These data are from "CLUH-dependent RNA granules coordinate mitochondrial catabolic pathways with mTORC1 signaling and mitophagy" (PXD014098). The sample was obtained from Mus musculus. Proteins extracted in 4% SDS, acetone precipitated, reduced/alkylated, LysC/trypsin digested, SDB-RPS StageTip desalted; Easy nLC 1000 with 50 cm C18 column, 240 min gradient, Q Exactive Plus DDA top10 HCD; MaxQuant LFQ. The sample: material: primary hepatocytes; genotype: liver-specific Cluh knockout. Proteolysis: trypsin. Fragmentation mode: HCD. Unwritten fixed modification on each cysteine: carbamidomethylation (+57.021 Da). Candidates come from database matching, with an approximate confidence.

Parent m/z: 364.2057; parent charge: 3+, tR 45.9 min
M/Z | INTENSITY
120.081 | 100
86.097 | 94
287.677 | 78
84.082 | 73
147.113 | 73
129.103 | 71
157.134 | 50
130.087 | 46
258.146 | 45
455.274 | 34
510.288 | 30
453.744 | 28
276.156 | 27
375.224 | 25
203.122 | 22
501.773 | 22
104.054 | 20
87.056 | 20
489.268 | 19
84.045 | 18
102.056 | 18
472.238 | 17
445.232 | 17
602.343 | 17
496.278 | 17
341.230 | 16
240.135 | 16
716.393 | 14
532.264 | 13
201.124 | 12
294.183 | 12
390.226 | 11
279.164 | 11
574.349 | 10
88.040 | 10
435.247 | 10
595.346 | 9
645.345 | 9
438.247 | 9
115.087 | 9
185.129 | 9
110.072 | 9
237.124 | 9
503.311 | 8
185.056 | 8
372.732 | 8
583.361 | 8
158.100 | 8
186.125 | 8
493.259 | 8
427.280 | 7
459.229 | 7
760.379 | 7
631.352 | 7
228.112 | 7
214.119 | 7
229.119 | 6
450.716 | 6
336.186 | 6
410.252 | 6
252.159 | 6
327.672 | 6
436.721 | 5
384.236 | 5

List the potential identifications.
ALRNFNVEK 99%

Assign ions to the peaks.
- imm E-H2O, 84.05
- imm K-NH3, 84.08
- imm L/I, 86.10
- imm N, 87.06
- imm E, 102.06
- imm F, 120.08
- y1-H2O, 129.10
- y1-NH3, 130.09
- y1, 147.11
- a2, 157.13
- b2, 185.13
- int. NV-CO, 186.13
- int. VE-CO, 201.12
- int. NV, 214.12
- int. VE, 229.12
- y2-H2O, 258.15
- y2, 276.16
- b3, 341.23
- y3, 375.22
- int. LRN, 384.24
- a4, 427.28
- b4-NH3, 438.25
- y7-NH3++, 445.23
- y7++, 453.74
- b4, 455.27
- y4-NH3, 472.24
- y4, 489.27
- y8-NH3++, 501.77
- y8++, 510.29
- int. RNFN, 532.26
- a5, 574.35
- b5, 602.34

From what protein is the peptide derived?
NADH dehydrogenase [ubiquinone] 1 alpha subcomplex assembly factor 4 (Ndufaf4, Q9D1H6), residues 8 to 16.